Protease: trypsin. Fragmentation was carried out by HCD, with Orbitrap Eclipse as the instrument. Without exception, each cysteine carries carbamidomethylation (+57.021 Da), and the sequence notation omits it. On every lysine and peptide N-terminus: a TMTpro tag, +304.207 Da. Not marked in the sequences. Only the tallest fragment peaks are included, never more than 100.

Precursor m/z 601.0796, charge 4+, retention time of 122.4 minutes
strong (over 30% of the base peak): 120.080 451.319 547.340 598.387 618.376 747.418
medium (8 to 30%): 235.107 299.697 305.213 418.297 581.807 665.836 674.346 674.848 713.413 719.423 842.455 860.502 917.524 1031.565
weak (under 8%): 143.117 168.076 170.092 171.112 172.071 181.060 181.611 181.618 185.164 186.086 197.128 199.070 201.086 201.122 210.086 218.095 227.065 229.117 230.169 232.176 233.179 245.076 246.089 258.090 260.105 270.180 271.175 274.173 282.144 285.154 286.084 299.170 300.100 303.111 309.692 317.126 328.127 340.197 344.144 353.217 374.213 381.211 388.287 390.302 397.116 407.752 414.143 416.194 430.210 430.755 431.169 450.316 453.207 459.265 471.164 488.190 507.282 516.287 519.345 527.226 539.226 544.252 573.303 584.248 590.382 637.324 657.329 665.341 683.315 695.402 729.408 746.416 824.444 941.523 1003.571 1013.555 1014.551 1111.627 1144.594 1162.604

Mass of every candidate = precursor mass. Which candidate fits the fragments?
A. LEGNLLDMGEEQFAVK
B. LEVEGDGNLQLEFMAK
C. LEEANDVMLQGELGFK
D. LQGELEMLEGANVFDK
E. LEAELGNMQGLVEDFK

E fits best. Matching the b and y ions to the spectrum gives 4 for A, 3 for B, 7 for C, 3 for D and 15 for E.

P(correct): 99%
What each peak is: 120.080 (imm(F)); 143.117 (LG-CO internal); 171.112 (LG internal); 172.071 (GN internal); 186.086 (QG internal); 201.086 (EA internal); 201.122 (VE-CO internal); 218.095 (NM-CO internal); 227.065 (ED-H2O internal); 229.117 (VE internal); 245.076 (ED internal); 246.089 (NM internal); 260.105 (MQ internal); 270.180 (GLV internal); 285.154 (LGN internal); 299.170 (QGL internal); 299.697 (y2^2); 303.111 (GNM internal); 305.213 (tag ion); 317.126 (MQG internal); 344.144 (VED internal); 390.302 (a1); 416.194 (LGNM internal); 418.297 (b1); 430.210 (MQGL internal); 431.169 (GNMQ internal); 451.319 (y1); 519.345 (a2); 547.340 (b2); 590.382 (a3); 598.387 (y2); 618.376 (b3); 695.402 (y3-H2O); 713.413 (y3); 719.423 (a4); 729.408 (b4-H2O); 747.418 (b4); 824.444 (y4-H2O); 842.455 (y4); 860.502 (b5); 917.524 (b6); 941.523 (y5); 1003.571 (a7); 1013.555 (b7-H2O); 1014.551 (b7-H2O M+1); 1031.565 (b7); 1111.627 (y7); 1144.594 (b8-H2O); 1162.604 (b8)